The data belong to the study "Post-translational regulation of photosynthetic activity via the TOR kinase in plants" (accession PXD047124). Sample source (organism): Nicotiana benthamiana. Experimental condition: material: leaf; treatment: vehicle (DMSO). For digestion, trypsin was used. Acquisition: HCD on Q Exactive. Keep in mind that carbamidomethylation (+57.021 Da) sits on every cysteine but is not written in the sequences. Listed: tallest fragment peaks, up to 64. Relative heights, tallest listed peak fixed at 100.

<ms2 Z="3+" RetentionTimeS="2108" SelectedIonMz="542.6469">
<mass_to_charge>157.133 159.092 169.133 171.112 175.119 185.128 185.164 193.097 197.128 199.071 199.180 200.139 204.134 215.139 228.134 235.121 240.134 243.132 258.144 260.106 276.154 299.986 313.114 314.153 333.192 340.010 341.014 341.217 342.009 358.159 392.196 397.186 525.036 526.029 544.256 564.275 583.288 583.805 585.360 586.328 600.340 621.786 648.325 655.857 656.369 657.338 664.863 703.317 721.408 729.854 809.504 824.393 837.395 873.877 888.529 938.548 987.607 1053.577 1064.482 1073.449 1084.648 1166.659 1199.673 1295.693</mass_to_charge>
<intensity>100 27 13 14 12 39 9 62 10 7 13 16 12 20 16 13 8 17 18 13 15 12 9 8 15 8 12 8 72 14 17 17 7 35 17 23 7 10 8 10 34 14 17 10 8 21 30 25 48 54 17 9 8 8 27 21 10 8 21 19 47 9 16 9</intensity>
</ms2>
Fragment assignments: 276.15 y2 +EK, 585.36 y5 +PLV, 888.53 y7 +FR, 987.61 y8 +V, 1084.65 y9 +P, 1199.67 y10 +D, 600.34 y10²⁺, 664.86 y11²⁺ +E, 721.41 y12²⁺ +L, 185.13 b2 +AL, 258.14 y2-H2O, 655.86 y11-H2O²⁺, 157.13 a2, 358.16 int. LED
Proposed peptides:
* ALLEDPVFRPLVEK [0.99]
Chemical formula: C76H124N18O21 | Calculated monoisotopic mass: 1624.9188 Da | Precursor error: +0.0 ppm | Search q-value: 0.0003 | Precursor neutral mass: 1624.919 Da